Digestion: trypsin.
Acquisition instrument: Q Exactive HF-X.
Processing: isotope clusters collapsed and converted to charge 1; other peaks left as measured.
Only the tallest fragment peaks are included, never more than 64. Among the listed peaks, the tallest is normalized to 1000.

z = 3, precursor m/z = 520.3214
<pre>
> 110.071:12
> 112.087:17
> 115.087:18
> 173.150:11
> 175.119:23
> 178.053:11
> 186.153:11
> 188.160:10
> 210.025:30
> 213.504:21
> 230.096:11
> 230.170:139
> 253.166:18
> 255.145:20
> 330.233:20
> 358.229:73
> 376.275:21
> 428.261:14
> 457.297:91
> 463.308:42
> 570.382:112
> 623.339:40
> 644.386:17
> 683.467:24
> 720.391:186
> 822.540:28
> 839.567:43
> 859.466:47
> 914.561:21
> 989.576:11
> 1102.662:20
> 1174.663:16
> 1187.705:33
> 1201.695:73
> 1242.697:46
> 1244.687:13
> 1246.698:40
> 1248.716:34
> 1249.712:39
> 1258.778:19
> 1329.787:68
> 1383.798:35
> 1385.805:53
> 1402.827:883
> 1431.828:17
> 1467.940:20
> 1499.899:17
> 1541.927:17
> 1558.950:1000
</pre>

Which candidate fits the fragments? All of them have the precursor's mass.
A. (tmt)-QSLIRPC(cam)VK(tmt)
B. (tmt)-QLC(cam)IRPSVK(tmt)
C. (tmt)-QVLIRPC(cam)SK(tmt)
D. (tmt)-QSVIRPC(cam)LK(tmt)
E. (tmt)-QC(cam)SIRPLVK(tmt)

Option C.

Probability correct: 99%
Fragment ions: 1558.950 prec, 720.391 y4, 230.170 cleaved tag, 570.382 b3, 457.297 b2, 358.229 b1, 859.466 y5-NH3, 839.567 b5, 463.308 y2, 623.339 y3, 822.540 b5-NH3, 683.467 b4, 376.275 y1, 330.233 a1, 1102.662 y7, 112.087 Imm-R-NH3, 989.576 y6